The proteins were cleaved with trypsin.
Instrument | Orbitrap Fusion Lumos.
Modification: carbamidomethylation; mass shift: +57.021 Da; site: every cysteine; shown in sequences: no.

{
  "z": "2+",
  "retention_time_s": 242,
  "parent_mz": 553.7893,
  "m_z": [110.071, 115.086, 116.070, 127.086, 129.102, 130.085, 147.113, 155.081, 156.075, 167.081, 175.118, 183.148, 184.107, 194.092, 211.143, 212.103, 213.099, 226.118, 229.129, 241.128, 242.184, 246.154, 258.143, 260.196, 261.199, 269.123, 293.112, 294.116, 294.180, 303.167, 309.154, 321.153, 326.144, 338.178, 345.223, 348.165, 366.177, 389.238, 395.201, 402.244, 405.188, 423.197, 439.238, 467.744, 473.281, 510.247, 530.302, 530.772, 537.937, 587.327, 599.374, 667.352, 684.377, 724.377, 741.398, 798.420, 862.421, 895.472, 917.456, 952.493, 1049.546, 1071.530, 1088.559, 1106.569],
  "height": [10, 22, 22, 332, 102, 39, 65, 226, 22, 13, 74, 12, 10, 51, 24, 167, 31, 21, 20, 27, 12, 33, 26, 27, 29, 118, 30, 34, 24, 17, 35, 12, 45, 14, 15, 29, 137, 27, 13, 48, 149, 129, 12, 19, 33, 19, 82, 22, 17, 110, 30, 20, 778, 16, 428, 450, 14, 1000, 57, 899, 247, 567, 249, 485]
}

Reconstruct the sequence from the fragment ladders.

Precursor: m/z 553.7893; charge: 2+; neutral mass: 1105.564 Da.

From the C-terminus, the y series, with water plus one proton (19.018) as its origin:
y1 175.118: +156.100 = R
y2 246.154: +71.036 = A
y3 345.223: +99.069 = V
y4 402.244: +57.021 = G
y5 473.281: +71.037 = A
y6 530.302: +57.021 = G
y7 587.327: +57.025 = G
y8 684.377: +97.050 = P
y9 741.398: +57.021 = G
y10 798.420: +57.022 = G
y11 895.472: +97.052 = P
y12 952.493: +57.021 = G
y13 1049.546: +97.053 = P
What is left from the last y ion to MH+: 57.03 = G

From a start of one proton (1.007), the b ions read from the N-terminal end:
b2 155.081: +154.074 = a gap that fits G + P (order open)
b3 212.103: +57.022 = G
b4 309.154: +97.051 = P
b5 366.177: +57.023 = G
b6 423.197: +57.020 = G

The spectrum matches GPGPGGPGGAGVAR, whose calculated mass is 1105.563 Da.

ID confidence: 99%
Annotation:
127.086 a2
155.081 b2
175.118 y1
184.107 a3
194.092 b3-H2O
212.103 b3
229.129 y2-NH3
246.154 y2
269.123 internal GPGG
309.154 b4
345.223 y3
348.165 b5-H2O
366.177 b5
395.201 a6
402.244 y4
405.188 b6-H2O
423.197 b6
473.281 y5
530.302 y6
587.327 y7
667.352 y8-NH3
684.377 y8
724.377 y9-NH3
741.398 y9
798.420 y10
895.472 y11
952.493 y12
1049.546 y13
1106.569 precursor